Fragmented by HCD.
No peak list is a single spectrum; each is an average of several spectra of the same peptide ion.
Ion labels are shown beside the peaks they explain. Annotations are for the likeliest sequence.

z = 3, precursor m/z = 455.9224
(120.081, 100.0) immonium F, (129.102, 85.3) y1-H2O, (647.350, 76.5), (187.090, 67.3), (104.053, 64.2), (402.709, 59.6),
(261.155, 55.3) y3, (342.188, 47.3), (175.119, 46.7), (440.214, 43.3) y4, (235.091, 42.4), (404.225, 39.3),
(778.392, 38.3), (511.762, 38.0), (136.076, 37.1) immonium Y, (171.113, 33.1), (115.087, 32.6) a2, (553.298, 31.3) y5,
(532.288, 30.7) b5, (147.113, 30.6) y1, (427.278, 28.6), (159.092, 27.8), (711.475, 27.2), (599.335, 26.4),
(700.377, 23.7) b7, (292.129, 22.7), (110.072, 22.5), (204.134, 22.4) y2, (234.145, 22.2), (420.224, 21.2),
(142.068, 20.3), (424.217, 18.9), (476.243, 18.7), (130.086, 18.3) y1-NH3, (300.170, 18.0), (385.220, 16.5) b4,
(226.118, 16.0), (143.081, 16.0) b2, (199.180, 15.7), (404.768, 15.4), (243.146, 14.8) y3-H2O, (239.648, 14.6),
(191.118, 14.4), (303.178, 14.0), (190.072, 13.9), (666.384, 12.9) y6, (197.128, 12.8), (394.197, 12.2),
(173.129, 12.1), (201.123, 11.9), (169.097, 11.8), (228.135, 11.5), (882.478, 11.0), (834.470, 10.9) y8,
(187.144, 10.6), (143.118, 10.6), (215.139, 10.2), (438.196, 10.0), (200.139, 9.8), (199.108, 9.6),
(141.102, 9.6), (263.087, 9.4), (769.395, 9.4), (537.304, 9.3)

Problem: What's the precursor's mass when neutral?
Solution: 1364.745 Da. Working: subtract the proton mass 1.00728 from the m/z, then multiply by 3.

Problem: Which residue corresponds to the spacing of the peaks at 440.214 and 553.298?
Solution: The observed gap, 113.084, agrees with the residue mass of leucine or isoleucine (L/I), 113.084.

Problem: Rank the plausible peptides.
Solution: AANKFPAIIY[Oxidation]GGK
Est. probability: 99%

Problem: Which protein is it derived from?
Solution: Large ribosomal subunit protein bL25 (rplY, P68919), residues 22 to 34.

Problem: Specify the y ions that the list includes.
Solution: y1, y2, y3, y4, y5, y6 and y8.